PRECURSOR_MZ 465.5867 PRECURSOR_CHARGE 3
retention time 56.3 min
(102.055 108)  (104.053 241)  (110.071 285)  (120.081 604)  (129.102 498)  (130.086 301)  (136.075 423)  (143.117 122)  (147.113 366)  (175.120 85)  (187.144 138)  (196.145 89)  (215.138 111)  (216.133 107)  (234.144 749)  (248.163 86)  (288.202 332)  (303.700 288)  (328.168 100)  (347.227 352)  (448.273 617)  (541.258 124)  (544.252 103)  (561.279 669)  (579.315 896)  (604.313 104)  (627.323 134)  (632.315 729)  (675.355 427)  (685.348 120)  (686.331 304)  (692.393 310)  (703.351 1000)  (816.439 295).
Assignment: QRFEAALMTLSK
Confidence: 99%
PTMs: none | Calculated mass: 1393.7388 Da | Mass error: -0.4 ppm | Bond coverage: 8 of 11 | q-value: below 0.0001 | From protein: 33 kDa chaperonin (hslO, Q8CWZ3) | Taxon: Streptococcus mutans | Precursor neutral mass: 1393.738 Da
Matched peaks: 703.351 -> b6 | 579.315 -> y5 | 234.144 -> y2 | 632.315 -> b5 | 561.279 -> b4 | 448.273 -> y4 | 120.081 -> Imm-F | 129.102 -> y1-H2O | 675.355 -> a6 | 147.113 -> y1 | 347.227 -> y3 | 692.393 -> y6 | 686.331 -> b6-NH3 | 130.086 -> y1-NH3 | 816.439 -> b7 | 104.053 -> Imm-M | 187.144 -> internal-TL-CO | 685.348 -> b6-H2O | 215.138 -> internal-TL | 102.055 -> Imm-E | 216.133 -> y2-H2O | 544.252 -> b4-NH3

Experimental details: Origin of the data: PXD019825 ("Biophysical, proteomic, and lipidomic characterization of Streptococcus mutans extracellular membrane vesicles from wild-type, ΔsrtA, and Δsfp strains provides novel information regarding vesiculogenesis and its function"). organism=Streptococcus mutans serotype C. The sample: material: cytoplasmic membrane; medium: Terleckyj defined medium; genotype: srtA deletion. The sample was digested using trypsin. Recorded on Q Exactive HF.